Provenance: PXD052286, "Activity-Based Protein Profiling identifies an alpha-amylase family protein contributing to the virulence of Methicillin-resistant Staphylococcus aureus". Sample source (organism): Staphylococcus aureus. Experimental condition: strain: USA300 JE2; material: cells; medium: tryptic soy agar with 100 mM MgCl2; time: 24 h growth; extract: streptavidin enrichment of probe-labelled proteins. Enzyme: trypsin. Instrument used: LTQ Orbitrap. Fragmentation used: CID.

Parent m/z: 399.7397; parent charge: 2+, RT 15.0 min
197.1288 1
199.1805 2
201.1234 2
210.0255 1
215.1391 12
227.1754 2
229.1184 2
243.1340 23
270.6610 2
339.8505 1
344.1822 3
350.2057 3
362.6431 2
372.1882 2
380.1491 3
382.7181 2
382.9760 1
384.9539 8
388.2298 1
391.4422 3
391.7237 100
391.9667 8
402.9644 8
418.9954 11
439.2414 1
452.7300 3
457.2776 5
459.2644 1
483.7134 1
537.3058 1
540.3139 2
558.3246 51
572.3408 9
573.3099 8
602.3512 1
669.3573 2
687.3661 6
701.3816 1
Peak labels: [(602.3512, "y5"), (350.2057, "y6^2+"), (197.1288, "b2")]
Proposed sequence: VPIENVK, 85%
PTMs: none
Chemical formula: C36H63N9O11
Calculated monoisotopic mass: 797.4647 Da
Precursor mass error: +0.2 ppm
Bond coverage: 2 of 6
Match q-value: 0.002
Residues whose order the peaks leave open: I3-K7